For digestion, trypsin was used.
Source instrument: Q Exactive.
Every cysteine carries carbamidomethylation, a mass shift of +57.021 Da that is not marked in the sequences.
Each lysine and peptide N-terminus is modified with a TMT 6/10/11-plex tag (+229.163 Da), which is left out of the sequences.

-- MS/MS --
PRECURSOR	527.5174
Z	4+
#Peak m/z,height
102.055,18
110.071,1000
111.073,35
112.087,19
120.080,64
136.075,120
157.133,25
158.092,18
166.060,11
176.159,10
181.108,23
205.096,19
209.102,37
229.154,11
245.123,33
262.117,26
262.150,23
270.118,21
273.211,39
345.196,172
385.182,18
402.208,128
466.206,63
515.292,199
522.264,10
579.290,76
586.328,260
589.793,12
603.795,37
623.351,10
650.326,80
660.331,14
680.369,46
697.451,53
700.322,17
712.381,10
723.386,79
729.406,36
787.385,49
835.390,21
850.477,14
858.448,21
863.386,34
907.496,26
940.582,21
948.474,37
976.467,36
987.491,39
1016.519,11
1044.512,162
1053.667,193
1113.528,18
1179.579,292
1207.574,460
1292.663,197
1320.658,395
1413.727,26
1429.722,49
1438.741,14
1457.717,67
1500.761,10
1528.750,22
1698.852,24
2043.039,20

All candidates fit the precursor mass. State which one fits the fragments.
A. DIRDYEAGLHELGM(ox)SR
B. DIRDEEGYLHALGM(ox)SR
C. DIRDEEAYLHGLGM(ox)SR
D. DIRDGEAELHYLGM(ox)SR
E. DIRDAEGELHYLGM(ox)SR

B, which is DIRDEEGYLHALGM(ox)SR. The b and y ion matches total 8 for A, 16 for B, 10 for C, 8 for D and 9 for E.

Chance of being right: 0.99
Fragment matches:
mz,ion
102.055,imm(E)
110.071,imm(H)
111.073,imm(H)+i
112.087,imm(R-NH3)
136.075,imm(Y)
158.092,y1-NH3
181.108,internal HA-CO
205.096,y3²⁺
209.102,internal HA
245.123,y2-NH3
262.150,y2
345.196,b1
402.208,y4-CH4SO
466.206,y4
515.292,y5-CH4SO
579.290,y5
586.328,y6-CH4SO
650.326,y6
712.381,b4-NH3
723.386,y7-CH4SO
729.406,b4
787.385,y7
858.448,b5
987.491,b6
1016.519,a7
1044.512,b7
1179.579,a8
1207.574,b8
1292.663,a9
1320.658,b9
1429.722,a10
1457.717,b10
1500.761,a11
1528.750,b11
1698.852,b13